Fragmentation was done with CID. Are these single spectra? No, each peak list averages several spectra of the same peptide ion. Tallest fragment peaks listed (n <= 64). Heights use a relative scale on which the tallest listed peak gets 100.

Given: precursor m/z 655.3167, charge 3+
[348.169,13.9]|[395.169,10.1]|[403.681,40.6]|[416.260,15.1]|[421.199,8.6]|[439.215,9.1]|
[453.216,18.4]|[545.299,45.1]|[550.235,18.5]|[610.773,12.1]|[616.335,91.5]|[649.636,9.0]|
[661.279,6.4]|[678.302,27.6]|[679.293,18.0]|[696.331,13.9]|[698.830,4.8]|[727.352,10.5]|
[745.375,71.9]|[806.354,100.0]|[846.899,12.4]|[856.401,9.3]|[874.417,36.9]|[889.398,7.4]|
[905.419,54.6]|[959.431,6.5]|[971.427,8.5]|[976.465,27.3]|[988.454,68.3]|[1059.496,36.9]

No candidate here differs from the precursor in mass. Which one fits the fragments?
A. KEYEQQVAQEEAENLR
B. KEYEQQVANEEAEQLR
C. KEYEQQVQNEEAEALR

B = KEYEQQVANEEAEQLR.

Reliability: 0.99
Fragment ions: {"395.17": "b6-NH3++", "403.68": "b6++", "416.26": "y3", "421.20": "b3", "453.22": "b7++", "545.30": "y4", "550.24": "b4", "616.34": "y5", "649.64": "parent-NH3+++", "661.28": "b5-NH3", "678.30": "b5", "698.83": "y12-H2O++", "727.35": "y6-H2O", "745.38": "y6", "806.35": "b6", "856.40": "y7-H2O", "874.42": "y7", "905.42": "b7", "959.43": "b8-NH3", "971.43": "y8-NH3", "976.47": "b8", "988.45": "y8", "1059.50": "y9"}